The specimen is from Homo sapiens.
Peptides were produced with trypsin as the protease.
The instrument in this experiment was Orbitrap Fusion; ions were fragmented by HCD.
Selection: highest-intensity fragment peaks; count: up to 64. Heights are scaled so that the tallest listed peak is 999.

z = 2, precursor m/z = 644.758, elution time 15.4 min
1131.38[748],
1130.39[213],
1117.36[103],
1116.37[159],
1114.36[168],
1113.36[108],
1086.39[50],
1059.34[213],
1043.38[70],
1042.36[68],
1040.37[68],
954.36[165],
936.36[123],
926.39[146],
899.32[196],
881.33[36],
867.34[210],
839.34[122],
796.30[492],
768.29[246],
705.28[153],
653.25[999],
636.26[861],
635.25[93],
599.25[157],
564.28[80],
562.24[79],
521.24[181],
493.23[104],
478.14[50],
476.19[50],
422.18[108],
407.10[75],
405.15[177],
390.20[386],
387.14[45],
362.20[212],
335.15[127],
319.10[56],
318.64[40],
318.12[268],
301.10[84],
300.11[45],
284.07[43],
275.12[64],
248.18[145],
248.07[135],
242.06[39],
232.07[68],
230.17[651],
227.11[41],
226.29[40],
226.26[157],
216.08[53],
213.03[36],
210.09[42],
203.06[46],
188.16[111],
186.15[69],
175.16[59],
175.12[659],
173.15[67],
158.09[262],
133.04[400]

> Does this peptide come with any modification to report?
Yes. What should be reported: a TMT 6/10/11-plex tag on the N-terminus, carbamidomethylation on C1, carbamidomethylation on C4 and carbamidomethylation on C7.

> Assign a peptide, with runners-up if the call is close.
[TMT6plex]-C[Carbamidomethyl]MDC[Carbamidomethyl]ASC[Carbamidomethyl]R
ID confidence: 99%

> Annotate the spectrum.
| m/z | ion |
|---|---|
| 133.04 | imm. C(cam) |
| 158.09 | y1-NH3+ |
| 175.12 | y1+ |
| 230.17 | cleaved tag |
| 232.07 | internal C[Carbamidomethyl]A |
| 248.07 | internal SC[Carbamidomethyl] |
| 301.10 | internal C[Carbamidomethyl]AS-H2O |
| 318.12 | y2-NH3+ |
| 319.10 | internal C[Carbamidomethyl]AS |
| 335.15 | y2+ |
| 362.20 | a1+ |
| 390.20 | b1+ |
| 405.15 | y3-NH3+ |
| 407.10 | internal MDC[Carbamidomethyl] |
| 422.18 | y3+ |
| 476.19 | y4-NH3+ |
| 478.14 | internal MDC[Carbamidomethyl]A |
| 521.24 | b2+ |
| 636.26 | b3+ |
| 653.25 | y5+ |
| 796.30 | b4+ |
| 839.34 | a5+ |
| 867.34 | b5+ |
| 899.32 | y7+ |
| 936.36 | b6-H2O+ |
| 954.36 | b6+ |

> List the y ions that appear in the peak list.
y1, y2, y3, y5 and y7.

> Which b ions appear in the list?
b1, b2, b3, b4, b5 and b6.